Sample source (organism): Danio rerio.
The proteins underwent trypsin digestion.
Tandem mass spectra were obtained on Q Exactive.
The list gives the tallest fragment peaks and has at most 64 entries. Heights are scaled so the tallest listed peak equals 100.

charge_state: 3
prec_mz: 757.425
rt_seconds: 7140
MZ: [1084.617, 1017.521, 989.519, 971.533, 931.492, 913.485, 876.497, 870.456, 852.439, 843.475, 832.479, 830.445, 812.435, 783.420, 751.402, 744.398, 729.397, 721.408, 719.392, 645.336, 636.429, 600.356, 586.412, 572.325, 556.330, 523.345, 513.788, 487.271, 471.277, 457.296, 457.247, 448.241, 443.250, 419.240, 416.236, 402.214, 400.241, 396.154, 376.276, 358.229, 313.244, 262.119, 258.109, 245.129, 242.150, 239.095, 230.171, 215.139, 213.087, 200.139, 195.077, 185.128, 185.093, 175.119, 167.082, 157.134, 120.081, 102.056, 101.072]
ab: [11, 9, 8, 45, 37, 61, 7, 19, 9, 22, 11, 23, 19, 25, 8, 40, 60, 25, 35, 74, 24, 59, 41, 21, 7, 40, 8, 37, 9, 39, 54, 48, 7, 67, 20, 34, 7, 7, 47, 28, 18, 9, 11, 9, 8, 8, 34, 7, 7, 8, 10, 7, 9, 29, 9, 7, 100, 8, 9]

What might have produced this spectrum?
[TMT6plex]-GEAIETTLAALQVVPEPFR, 90%

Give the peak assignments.
120.081: imm F, 645.336: y5, 419.240: y3, 913.485: b7-H2O, 729.397: b5, 600.356: b4, 971.533: y8, 744.398: y6, 931.492: b7, 487.271: b3, 402.214: y3-NH3, 230.171: tag ion, 175.119: y1, 830.445: b6, 843.475: y7, 416.236: b2, 812.435: b6-H2O, 1084.617: y9, 245.129: PF internal, 101.072: imm Q, 242.150: LQ internal, 102.056: imm E, 185.128: AI internal, 157.134: AI-CO internal, 215.139: TL internal

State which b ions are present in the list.
b2, b3, b4, b5, b6 and b7.

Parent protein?
26S proteasome non-ATPase regulatory subunit 2 (psmd2, Q6PHK7), residues 560 to 578.

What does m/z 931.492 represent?
m/z 931.492 is due to b7, that is, the first 7 residues (GEAIETT), charge 1+.

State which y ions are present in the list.
y1, y3, y5, y6, y7, y8 and y9.